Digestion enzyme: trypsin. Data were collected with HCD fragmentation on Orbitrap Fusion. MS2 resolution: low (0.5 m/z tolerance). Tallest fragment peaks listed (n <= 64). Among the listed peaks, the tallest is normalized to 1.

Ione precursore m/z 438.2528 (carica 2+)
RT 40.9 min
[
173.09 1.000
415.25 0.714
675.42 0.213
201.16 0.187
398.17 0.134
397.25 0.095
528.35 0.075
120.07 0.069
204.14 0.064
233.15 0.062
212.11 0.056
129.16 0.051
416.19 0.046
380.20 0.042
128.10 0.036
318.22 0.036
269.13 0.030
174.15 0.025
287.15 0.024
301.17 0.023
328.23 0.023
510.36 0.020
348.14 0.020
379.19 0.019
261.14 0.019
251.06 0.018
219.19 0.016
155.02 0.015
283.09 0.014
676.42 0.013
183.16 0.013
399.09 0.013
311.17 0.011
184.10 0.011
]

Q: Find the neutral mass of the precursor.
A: From (m/z − 1.00728) × 2 we get 874.491 Da.

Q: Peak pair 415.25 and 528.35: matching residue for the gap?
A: That is a gap of 113.10, so it matches leucine or isoleucine (L/I) (residue mass 113.08).

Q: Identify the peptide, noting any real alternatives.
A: TVFLPNGK
Assignment confidence: secure

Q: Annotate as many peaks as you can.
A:
y2 +GK 204.14
y3 +N 318.22
y4 +P 415.25
y5 +L 528.35
y6 +F 675.42
b2 +TV 201.16
y1-H2O 129.16
y3-NH3 301.17
y4-H2O 397.25
y4-NH3 398.17
y5-H2O 510.36
b2-H2O 183.16
a2 173.09
immonium F 120.07
y4-NH3 M+1 399.09
y4 M+1 416.19
y6 M+1 676.42

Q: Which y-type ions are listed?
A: y2, y3, y4, y5 and y6.

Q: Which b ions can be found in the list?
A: b2.

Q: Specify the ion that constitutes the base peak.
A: m/z 173.09 is labelled a2, which refers to the first 2 residues (TV), charge 1+, minus CO.